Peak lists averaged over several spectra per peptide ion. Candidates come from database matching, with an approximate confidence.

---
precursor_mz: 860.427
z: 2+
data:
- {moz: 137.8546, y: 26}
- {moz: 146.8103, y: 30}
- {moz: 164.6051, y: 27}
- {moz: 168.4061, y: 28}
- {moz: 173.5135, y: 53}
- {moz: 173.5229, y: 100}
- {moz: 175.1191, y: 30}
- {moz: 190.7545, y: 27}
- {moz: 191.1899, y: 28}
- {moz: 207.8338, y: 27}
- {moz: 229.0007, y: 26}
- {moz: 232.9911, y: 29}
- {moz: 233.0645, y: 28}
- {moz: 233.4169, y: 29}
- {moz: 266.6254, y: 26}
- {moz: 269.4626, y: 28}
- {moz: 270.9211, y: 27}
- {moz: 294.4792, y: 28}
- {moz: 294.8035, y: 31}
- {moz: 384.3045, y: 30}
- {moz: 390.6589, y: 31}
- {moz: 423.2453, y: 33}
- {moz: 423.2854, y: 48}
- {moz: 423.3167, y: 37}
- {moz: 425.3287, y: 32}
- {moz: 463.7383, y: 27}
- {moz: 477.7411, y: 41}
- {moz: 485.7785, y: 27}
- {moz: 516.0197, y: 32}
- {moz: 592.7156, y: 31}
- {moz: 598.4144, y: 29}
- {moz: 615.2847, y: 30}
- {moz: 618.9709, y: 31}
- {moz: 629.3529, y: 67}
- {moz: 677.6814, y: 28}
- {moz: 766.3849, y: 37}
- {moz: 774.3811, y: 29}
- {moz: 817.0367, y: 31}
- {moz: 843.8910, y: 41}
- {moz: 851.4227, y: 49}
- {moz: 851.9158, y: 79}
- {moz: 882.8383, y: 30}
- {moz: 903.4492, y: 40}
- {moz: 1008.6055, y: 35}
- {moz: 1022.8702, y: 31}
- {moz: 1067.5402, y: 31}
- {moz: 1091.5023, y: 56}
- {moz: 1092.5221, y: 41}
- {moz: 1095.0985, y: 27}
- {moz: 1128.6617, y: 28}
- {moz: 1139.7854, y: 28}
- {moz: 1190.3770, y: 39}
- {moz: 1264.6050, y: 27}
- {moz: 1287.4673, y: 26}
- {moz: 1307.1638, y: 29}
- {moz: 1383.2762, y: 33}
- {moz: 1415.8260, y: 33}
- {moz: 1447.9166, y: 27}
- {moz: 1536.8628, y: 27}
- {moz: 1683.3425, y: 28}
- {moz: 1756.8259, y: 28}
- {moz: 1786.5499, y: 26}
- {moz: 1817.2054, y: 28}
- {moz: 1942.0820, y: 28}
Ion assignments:
m/z 175.1191: y1
m/z 766.3849: y6
m/z 903.4492: y7
m/z 1091.5023: y9
m/z 629.3529: b4
m/z 477.7411: b7^2+
m/z 851.4227: p-18^2+
m/z 851.9158: p-17^2+
m/z 1092.5221: y9 iso1
Best candidate: [+144.1021]-RVNDGMHVTYNNR
Assignment confidence: 90%
Also possible: none
Modifications: an iTRAQ 4-plex tag on the N-terminus; Calculated monoisotopic mass: 1718.8393 Da; Cleavages seen: 4 of 12; Residues whose order the peaks leave open: R1-D4, G5-M6, V8-N12

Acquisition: The origin of the sample is Plasmodium falciparum. Fragmentation: HCD.